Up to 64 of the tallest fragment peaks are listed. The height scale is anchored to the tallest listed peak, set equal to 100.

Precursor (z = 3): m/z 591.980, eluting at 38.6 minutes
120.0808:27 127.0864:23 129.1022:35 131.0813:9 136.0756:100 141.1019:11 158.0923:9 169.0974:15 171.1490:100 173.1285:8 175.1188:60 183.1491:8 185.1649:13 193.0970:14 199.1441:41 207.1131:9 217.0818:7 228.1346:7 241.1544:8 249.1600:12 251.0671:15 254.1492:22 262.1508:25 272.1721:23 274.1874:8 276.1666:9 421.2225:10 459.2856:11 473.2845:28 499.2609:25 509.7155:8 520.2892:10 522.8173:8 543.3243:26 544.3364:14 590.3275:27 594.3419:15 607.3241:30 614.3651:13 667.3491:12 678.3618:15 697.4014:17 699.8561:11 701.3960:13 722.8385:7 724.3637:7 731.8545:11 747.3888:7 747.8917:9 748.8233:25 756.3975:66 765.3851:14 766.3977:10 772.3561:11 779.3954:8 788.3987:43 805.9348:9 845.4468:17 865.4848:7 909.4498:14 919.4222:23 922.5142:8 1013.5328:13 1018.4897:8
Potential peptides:
- VVINRDPAGSSASVM[+15.9949]VR, 99%
Formula: C73H128N24O25S
Explained intensity: 49%
Cleavages seen: 12 of 16
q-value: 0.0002
Taxon: Salpingoeca rosetta
Precursor neutral mass: 1772.918 Da
Order not shown by the fragments: N4-D6, P7-A8
Fragment matches:
- 158.0923: y1-NH3
- 171.1490: a2
- 175.1188: y1
- 199.1441: b2
- 274.1874: y2
- 421.2225: y3
- 499.2609: internal INRD
- 520.2892: y4
- 543.3243: y5-CH4SO
- 607.3241: y5
- 614.3651: y6-CH4SO
- 678.3618: y6
- 697.4014: b6
- 699.8561: y14-CH4SO(2+)
- 701.3960: y7-CH4SO
- 722.8385: y14-H2O(2+)
- 731.8545: y14(2+)
- 747.3888: y7-H2O
- 756.3975: y15-CH4SO(2+)
- 765.3851: y7
- 779.3954: y15-H2O(2+)
- 788.3987: y15(2+)
- 845.4468: y9-CH4SO
- 865.4848: b8
- 909.4498: y9
- 922.5142: b9
- 1013.5328: y11-CH4SO

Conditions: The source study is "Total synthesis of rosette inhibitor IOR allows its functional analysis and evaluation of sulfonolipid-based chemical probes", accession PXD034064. The digest was prepared with trypsin.